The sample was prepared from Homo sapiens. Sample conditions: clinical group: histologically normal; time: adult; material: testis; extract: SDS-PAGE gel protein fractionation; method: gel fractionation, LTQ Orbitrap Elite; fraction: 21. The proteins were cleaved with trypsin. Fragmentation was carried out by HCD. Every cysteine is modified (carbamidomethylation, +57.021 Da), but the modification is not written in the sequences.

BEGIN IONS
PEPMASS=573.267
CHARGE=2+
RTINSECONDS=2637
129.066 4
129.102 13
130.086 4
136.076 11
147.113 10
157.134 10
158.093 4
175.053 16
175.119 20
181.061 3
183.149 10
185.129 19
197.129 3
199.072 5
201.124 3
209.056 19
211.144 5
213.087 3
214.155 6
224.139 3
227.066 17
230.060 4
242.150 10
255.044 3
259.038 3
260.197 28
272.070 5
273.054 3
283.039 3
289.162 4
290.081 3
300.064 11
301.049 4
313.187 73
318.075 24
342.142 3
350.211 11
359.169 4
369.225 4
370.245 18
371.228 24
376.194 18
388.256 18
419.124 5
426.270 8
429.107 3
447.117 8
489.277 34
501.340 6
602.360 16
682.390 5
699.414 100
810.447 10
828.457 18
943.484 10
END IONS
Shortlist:
  (+42.01)-CDEPILSNR [0.99]
PTMs: acetylation on the N-terminus
Intensity explained: 50%
Backbone bonds with an ion: 8 of 8
Source protein: Phosphatidylethanolamine-binding protein 1 (PEBP1, P30086)
Location: 133-141
Organism: Homo sapiens
Neutral mass: 1144.519 Da
Labelled peaks: 158.093 y1-NH3 | 175.053 a1 | 175.119 y1 | 183.149 int PI-CO | 201.124 int LS | 211.144 int PI | 289.162 y2 | 290.081 a2 | 300.064 b2-H2O | 318.075 b2 | 350.211 y6^2+ | 359.169 y3-NH3 | 376.194 y3 | 419.124 a3 | 429.107 b3-H2O | 447.117 b3 | 489.277 y4 | 602.360 y5 | 682.390 y6-NH3 | 699.414 y6 | 810.447 y7-H2O | 828.457 y7 | 943.484 y8